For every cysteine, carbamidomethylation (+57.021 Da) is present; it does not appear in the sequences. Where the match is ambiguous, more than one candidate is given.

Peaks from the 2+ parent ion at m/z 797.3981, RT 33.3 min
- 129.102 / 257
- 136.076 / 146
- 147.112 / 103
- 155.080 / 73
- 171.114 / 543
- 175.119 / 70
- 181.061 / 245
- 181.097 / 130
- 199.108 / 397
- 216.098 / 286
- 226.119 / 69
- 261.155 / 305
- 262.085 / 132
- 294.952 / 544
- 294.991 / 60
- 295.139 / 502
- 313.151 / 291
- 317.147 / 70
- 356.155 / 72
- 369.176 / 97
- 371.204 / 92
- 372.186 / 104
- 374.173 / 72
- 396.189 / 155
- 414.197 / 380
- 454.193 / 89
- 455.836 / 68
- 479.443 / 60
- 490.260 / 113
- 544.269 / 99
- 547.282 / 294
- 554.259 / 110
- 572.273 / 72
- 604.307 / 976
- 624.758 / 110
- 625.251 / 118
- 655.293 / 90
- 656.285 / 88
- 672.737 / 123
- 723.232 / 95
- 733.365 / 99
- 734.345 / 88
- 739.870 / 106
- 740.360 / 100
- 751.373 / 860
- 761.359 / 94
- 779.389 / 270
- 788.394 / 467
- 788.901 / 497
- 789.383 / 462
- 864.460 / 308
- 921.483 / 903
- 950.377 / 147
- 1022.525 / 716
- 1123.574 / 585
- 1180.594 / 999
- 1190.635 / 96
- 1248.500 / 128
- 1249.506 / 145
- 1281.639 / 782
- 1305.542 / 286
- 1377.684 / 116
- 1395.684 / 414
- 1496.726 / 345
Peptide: PTNTGTTGLFGGTQNK
Est. probability: 99%
Precursor error: +1.4 ppm | Explained intensity: 77% | Taxon: Homo sapiens | Measured neutral mass: 1592.782 Da | Order taken from the database: T13-Q14
Fragment annotation:
m/z 129.102: y1-H2O
m/z 147.112: y1
m/z 171.114: a2
m/z 181.097: b2-H2O
m/z 199.108: b2
m/z 216.098: internal TN
m/z 261.155: y2
m/z 295.139: b3-H2O
m/z 313.151: b3
m/z 317.147: internal TNT
m/z 371.204: y3-H2O
m/z 372.186: y3-NH3
m/z 396.189: b4-H2O
m/z 414.197: b4
m/z 454.193: b5-NH3
m/z 490.260: y4
m/z 544.269: a6
m/z 547.282: y5
m/z 554.259: b6-H2O
m/z 572.273: b6
m/z 604.307: y6
m/z 656.285: b7-NH3
m/z 733.365: y7-H2O
m/z 734.345: y7-NH3
m/z 739.870: y15-H2O++
m/z 740.360: y15-NH3++
m/z 751.373: y7
m/z 788.394: parent-H2O++
m/z 788.901: parent-H2O++ iso1
m/z 864.460: y8
m/z 921.483: y9
m/z 1022.525: y10
m/z 1123.574: y11
m/z 1180.594: y12
m/z 1281.639: y13
m/z 1377.684: y14-H2O
m/z 1395.684: y14
m/z 1496.726: y15

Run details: The analysed material came from Homo sapiens. Peptide fragmentation: HCD.